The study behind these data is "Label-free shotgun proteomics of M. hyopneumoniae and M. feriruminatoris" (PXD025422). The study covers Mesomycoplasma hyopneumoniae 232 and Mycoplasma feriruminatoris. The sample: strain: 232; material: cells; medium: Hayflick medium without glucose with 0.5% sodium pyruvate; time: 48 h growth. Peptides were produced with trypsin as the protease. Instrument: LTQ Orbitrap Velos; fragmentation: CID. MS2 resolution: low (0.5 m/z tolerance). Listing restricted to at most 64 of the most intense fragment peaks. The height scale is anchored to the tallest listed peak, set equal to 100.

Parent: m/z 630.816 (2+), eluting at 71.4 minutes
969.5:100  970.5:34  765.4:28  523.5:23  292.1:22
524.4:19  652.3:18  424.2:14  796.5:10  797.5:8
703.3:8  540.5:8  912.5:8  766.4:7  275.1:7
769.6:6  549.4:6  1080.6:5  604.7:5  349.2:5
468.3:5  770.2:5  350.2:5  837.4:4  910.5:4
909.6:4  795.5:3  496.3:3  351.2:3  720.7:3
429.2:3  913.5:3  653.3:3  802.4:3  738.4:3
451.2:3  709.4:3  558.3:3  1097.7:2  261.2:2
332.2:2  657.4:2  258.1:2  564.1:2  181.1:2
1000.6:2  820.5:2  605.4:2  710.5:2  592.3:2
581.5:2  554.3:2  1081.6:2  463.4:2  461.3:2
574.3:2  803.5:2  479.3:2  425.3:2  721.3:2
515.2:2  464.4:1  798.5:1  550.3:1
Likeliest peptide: YQGFLEVYNK
P(correct): 0.99
Chemical formula: C60H85N13O17
Calculated monoisotopic mass: 1259.6186 Da
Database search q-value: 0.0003
Protein match: DUF1410 domain-containing protein (mhp446, Q600K9)
Observed mass: 1259.617 Da
Stretches of unproven order: N9-K10
Peak identities: 969.5: y8; 970.5: y8 iso1; 765.4: y6; 523.5: y4; 292.1: b2; 652.3: y5; 424.2: y3; 912.5: y7; 766.4: y6 iso1; 275.1: b2-17; 549.4: y9^2+; 1080.6: y9-17; 349.2: b3; 468.3: a4; 837.4: b7; 496.3: b4; 913.5: y7 iso1; 653.3: y5 iso1; 738.4: b6; 261.2: y2; 332.2: b3-17; 1000.6: b8; 820.5: b7-17; 592.3: b5-17; 1081.6: y9-17 iso1; 425.3: y3 iso1; 721.3: b6-17